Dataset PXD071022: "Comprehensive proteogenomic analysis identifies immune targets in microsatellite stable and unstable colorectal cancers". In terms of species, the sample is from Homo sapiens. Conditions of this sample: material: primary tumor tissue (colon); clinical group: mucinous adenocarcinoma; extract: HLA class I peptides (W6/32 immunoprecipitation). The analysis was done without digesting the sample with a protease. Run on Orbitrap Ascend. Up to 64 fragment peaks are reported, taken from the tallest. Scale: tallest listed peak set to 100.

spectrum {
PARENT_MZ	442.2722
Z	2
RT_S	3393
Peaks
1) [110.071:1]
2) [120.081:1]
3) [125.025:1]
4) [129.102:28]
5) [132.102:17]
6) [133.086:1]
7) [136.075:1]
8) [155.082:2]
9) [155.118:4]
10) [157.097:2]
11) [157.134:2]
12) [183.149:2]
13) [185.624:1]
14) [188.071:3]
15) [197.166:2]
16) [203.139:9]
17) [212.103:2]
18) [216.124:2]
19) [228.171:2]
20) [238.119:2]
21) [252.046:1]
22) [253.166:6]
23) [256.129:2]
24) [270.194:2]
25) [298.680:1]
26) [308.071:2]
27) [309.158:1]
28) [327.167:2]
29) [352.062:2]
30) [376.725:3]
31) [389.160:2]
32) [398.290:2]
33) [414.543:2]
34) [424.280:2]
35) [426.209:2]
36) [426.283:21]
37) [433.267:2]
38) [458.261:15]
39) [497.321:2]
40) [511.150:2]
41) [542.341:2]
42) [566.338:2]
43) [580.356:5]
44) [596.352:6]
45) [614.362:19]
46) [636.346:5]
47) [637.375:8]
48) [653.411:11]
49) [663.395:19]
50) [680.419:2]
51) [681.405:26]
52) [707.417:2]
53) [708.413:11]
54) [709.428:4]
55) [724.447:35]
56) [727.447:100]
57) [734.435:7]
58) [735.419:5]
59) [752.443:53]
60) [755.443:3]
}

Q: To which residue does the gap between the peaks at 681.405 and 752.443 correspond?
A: The interval measures 71.038 and matches alanine (A), residue mass 71.037.

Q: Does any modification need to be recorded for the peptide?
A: The answer is no.

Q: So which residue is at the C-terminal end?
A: L/I (leucine or isoleucine).

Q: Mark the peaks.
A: {"y1 +L": 132.10, "y2 +A": 203.14, "y5 +PGT": 458.26, "y6 +R": 614.36, "y7 +L": 727.45, "b2 +GV": 157.10, "b4 +LR": 426.28, "b6 +PG": 580.36, "b7 +T": 681.41, "b8 +A": 752.44, "b8²⁺": 376.73, "y6-H2O": 596.35, "y6-H2O²⁺": 298.68, "b5-H2O²⁺": 253.17, "b7-H2O": 663.40, "b8-H2O": 734.44, "b8-NH3": 735.42, "a2": 129.10, "a4": 398.29, "a7": 653.41, "a8": 724.45, "parent-H2O²⁺": 433.27, "int PG": 155.08, "int PGT-H2O": 238.12, "int PGT": 256.13, "int LR": 270.19, "int PGTA": 327.17}

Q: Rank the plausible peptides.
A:
* GVLRPGTAL	near certain